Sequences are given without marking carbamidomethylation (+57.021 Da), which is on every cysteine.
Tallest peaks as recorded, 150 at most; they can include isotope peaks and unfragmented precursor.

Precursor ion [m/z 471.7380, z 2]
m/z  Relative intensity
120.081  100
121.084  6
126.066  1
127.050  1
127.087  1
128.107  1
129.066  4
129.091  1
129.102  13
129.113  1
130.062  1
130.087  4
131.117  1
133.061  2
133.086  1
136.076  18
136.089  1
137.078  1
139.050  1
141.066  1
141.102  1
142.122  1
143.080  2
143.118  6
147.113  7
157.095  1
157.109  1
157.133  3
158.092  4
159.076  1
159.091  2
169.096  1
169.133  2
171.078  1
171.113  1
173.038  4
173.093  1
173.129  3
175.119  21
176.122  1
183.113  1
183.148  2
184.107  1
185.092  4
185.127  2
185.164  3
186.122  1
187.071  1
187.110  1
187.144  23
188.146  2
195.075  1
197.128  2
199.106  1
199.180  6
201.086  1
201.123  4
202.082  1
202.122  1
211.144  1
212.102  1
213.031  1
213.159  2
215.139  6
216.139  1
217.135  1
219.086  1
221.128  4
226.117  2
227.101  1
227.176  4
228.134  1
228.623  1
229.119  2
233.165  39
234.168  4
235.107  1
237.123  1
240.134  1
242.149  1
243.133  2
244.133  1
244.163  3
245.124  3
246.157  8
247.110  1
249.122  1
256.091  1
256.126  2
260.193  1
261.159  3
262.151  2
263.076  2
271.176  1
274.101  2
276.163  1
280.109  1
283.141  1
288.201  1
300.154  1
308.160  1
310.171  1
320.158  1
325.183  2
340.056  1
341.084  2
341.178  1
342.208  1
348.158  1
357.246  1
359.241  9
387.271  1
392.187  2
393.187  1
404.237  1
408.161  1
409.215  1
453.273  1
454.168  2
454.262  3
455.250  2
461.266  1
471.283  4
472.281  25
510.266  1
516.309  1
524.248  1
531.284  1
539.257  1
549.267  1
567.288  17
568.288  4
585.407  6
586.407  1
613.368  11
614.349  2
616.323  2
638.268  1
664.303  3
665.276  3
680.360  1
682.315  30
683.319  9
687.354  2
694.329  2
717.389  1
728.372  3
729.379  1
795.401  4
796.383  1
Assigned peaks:
175.119,y1 +R
262.151,y2 +S
409.215,y3 +F
510.266,y4 +T
567.288,y5 +G
682.315,y6 +D
795.401,y7 +I
261.159,b2 +FI
157.109,y1-18
158.092,y1-17
245.124,y2-17
664.303,y6-18
233.165,a2
141.066,int(GT-18)
159.076,int(GT)
201.123,int(ID-28)
221.128,int(TF-28)
229.119,int(ID)
235.107,int(FS)
249.122,int(TF)
256.091,int(DGT-18)
274.101,int(DGT)
120.081,F immonium
129.113,R immonium
121.084,F immonium M+1
176.122,y1 M+1
234.168,a2 M+1
568.288,y5 M+1
683.319,y6 M+1
Ranked matches:
1) FIDGTFSR [almost certain, 99%]
Molecular formula: C43H63N11O13 | Monoisotopic mass: 941.4607 Da | Bonds covered: 7 of 7 | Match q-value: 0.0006 | Observed mass: 941.461 Da | Order not fixed by the main ion series: none

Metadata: Peptides were produced with trypsin as the protease. Run on Q Exactive HF, fragmented with HCD.